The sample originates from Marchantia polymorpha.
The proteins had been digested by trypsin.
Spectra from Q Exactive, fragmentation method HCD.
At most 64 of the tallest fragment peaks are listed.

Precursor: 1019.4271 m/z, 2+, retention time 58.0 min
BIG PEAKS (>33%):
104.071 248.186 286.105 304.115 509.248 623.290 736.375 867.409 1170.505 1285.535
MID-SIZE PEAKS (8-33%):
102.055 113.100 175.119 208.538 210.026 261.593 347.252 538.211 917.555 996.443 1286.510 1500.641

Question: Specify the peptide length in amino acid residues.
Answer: Residue count: 19.

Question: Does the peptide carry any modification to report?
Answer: No modifications to list.

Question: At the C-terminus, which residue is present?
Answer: That is arginine (R).

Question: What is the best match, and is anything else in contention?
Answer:
1. SSEFSSGADSSEMINGNYR (0.99)

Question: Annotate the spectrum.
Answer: 102.055 immonium E; 175.119 y1; 286.105 b3-H2O; 304.115 b3; 509.248 y4; 538.211 b5; 623.290 y5; 736.375 y6; 867.409 y7; 996.443 y8; 1170.505 y10; 1285.535 y11; 1500.641 y14

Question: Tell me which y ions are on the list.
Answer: y1, y4, y5, y6, y7, y8, y10, y11 and y14.

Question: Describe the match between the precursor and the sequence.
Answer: From the calculated m/z, 1019.4264, an error of +0.7 ppm follows.